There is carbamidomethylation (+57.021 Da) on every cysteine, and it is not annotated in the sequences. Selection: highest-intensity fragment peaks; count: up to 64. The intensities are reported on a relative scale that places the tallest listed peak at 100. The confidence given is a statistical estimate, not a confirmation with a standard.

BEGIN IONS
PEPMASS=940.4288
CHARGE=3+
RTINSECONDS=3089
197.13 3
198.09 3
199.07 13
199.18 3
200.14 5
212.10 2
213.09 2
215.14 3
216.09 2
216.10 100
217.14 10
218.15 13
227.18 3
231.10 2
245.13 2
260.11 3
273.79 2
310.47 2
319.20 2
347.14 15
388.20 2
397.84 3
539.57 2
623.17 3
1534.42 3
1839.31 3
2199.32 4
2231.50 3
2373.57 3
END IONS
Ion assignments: y2 +AK 218.15 | y3 +T 319.20 | b2 +SQ 216.10 | b3 +M 347.14 | y2-H2O 200.14 | b2-H2O 198.09 | b2-NH3 199.07 | internal LT-H2O 197.13 | internal TE-H2O 213.09 | internal LT 215.14 | internal ML-CO 217.14 | internal TE 231.10 | internal ML 245.13 | internal QM 260.11
Proposed peptide: SQMLTEEEYLDRLEEWGDEFTAK
Conf.: 0.60
Other contenders: other, probability 0.40

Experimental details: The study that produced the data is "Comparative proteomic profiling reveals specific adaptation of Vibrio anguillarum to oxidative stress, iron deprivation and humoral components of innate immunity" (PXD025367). Species: Vibrio anguillarum. Protease: trypsin. MS instrument: Q Exactive | fragmentation: HCD.